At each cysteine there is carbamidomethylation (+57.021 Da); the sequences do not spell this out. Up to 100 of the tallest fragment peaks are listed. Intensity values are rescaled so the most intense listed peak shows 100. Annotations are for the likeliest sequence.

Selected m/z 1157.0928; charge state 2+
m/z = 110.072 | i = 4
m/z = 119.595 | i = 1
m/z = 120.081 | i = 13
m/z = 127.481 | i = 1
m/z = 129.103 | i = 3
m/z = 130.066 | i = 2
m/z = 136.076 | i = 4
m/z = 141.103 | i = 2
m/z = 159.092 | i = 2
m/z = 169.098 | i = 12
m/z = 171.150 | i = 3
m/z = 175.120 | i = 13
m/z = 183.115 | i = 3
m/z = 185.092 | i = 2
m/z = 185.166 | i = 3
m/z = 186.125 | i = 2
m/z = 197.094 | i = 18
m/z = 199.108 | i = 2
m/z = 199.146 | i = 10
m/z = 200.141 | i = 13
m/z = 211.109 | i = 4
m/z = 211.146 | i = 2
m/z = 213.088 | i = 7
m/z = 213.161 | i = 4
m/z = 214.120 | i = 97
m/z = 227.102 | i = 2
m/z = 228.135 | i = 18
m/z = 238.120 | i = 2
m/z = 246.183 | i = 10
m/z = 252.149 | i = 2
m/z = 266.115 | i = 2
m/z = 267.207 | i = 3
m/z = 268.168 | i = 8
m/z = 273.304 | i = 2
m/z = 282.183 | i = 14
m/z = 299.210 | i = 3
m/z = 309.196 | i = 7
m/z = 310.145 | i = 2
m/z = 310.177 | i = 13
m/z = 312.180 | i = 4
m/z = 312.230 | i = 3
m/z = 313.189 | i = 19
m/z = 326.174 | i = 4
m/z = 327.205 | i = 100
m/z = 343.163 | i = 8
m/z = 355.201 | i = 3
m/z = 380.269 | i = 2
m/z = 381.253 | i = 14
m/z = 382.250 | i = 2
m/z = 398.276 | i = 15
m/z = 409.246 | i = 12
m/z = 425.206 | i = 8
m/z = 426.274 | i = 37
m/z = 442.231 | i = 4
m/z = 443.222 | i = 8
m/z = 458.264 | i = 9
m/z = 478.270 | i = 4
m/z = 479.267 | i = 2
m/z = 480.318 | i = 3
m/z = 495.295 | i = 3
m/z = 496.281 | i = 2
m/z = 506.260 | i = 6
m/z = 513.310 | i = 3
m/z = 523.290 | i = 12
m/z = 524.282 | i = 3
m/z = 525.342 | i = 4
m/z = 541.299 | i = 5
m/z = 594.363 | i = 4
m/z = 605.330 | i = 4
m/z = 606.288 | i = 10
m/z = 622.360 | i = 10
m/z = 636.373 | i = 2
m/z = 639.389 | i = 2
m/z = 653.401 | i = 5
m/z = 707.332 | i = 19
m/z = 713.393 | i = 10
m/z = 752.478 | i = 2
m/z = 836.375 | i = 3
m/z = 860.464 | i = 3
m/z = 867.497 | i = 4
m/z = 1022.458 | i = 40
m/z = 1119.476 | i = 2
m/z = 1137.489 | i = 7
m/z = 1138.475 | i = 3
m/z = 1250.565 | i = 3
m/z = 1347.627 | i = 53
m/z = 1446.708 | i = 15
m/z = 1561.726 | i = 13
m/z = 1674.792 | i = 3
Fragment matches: 327.205 -> b(3); 214.120 -> b(2); 1347.627 -> y(10); 1022.458 -> y(7); 426.274 -> b(4); 707.332 -> y(5); 313.189 -> int. VVN; 197.094 -> b(2)-NH3; 228.135 -> int. NL; 398.276 -> a(4); 1446.708 -> y(11); 200.141 -> int. NL-CO; 175.120 -> y(1); 310.177 -> b(3)-NH3; 1561.726 -> y(12); 409.246 -> b(4)-NH3; 606.288 -> y(4); 622.360 -> b(6)-NH3; 199.146 -> int. VV; 443.222 -> y(3); 343.163 -> int. NLD; 309.196 -> b(3)-H2O; 1137.489 -> y(8); 312.180 -> y(2); 442.231 -> int. VNLD; 525.342 -> b(5); 326.174 -> int. PLD; 136.076 -> Y immonium; 110.072 -> H immonium; 213.161 -> int. LV; 867.497 -> b(8); 171.150 -> int. VV-CO; 836.375 -> y(6); 299.210 -> a(3); 1250.565 -> y(9); 312.230 -> int. LVV; 185.166 -> int. LV-CO; 1674.792 -> y(13); 752.478 -> b(7); 186.125 -> a(2); 1119.476 -> y(8)-H2O; 639.389 -> b(6); 211.146 -> int. PL; 159.092 -> W immonium
First choice: VNLVVNLDVPLDWETYMHR
Assignment confidence: 99%
Other possibilities: none
Modified residues: none
Formula: C105H161N27O30S
Calculated monoisotopic mass: 2312.1623 Da
Mass error: +3.8 ppm
Intensity explained: 74%
Bond coverage: 17 of 18
Protein match: Probable ATP-dependent RNA helicase DDX20 (DDX20, Q9UHI6)
Position in protein: 378-396
Species: Homo sapiens

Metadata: Sample species: Homo sapiens. Cleavage enzyme: trypsin. The technique used to fragment the peptides was HCD.